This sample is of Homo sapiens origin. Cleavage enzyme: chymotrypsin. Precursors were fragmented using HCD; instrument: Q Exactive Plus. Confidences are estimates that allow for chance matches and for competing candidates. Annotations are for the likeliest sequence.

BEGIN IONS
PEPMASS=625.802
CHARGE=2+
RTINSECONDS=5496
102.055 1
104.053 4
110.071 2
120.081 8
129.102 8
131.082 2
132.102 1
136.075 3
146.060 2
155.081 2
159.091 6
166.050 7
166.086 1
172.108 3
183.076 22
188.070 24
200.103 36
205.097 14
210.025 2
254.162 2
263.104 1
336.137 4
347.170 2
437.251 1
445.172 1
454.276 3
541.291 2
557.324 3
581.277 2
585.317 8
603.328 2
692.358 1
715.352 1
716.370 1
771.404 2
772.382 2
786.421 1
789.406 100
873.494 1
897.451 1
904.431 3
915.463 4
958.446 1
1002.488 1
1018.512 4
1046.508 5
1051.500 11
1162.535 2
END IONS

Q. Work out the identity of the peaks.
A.
205.097  y1
336.137  y2
692.358  y5
789.406  y6
904.431  y7
1051.500  y8
200.103  b2
347.170  b3
715.352  b6
915.463  b8
1046.508  b9
772.382  y6-NH3
1162.535  y9-NH3
581.277  y9-H2O^2
183.076  b2-NH3
445.172  b4-NH3
897.451  b8-H2O
172.108  a2
1018.512  a9
254.162  internal PR
263.104  internal FD
454.276  internal PRVT
585.317  internal PRVTM
104.053  imm(M)
120.081  imm(F)
159.091  imm(W)

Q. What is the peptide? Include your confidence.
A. AQFDPRVTMW
Conf.: very high, 99%

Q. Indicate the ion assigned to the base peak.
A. The signal at m/z 789.406 is annotated y6: the last 6 residues (PRVTMW), charge 1+.

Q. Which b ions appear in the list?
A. b2, b3, b6, b8 and b9.

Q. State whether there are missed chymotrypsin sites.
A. 1, namely after F3.

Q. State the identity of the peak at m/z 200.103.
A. At m/z 200.103: b2, corresponding to the first 2 residues (AQ), charge 1+.